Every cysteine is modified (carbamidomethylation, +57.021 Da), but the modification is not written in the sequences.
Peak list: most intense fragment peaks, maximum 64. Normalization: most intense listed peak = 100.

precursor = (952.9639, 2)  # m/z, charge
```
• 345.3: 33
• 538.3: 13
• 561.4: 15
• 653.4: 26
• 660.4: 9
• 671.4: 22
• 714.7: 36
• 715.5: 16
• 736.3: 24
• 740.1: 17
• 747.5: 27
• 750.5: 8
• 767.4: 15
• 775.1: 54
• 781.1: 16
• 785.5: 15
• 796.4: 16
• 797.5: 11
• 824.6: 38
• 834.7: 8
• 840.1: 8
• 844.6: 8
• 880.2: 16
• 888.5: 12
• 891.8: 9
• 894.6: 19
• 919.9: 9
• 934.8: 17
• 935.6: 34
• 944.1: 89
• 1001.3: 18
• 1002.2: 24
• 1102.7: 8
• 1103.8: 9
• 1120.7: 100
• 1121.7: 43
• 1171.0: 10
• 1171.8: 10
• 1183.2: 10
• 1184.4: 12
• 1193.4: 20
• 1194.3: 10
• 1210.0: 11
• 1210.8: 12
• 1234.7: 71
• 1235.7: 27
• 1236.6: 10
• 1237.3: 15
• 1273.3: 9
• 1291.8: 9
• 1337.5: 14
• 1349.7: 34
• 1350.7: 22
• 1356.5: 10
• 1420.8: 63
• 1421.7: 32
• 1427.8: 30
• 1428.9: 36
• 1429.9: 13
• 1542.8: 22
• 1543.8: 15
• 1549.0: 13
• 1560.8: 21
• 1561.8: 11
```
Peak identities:
345.3 y(3)
538.3 b(5)-H2O
561.4 y(5)
653.4 b(6)-H2O
660.4 y(6)
671.4 b(6)
747.5 y(7)
767.4 b(7)-H2O
775.1 y(14)++
781.1 b(14)++
785.5 b(7)
824.6 y(15)++
888.5 y(16)++
894.6 y(8)
944.1 parent-H2O++
1120.7 y(10)
1121.7 y(10) 13C
1234.7 y(11)
1235.7 y(11) 13C
1349.7 y(12)
1350.7 y(12) 13C
1420.8 y(13)
1421.7 y(13) 13C
1427.8 b(13)-H2O
1542.8 b(14)-H2O
1549.0 y(14)
1560.8 b(14)
1561.8 b(14) 13C
Best hit: EQVKADNPEFSVTDIGR (99%)
Calculated mass: 1903.9276 Da; Mass error: -7.5 ppm; Matched intensity: 63%; Bond coverage: 12 of 16; Protein match: HMG box domain-containing protein (CHLRE_11g480950v5, A0A2K3D8P5); Position in protein: 95-111; Protein's organism: Chlamydomonas reinhardtii; Measured neutral mass: 1903.913 Da

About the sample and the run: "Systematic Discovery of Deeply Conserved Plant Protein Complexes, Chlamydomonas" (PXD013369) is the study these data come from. This one is from Chlamydomonas reinhardtii. Recorded for this sample: run type: fraction series; strain: UTEX 2337 (cell wall-less); material: whole cells; extract: nuclear extract (CelLytic PN kit); method: size exclusion fractionation (BioSep-SEC-s4000), Orbitrap Fusion; fraction: 34. The sample was digested using trypsin. Fragment m/z values are accurate only to about 0.5.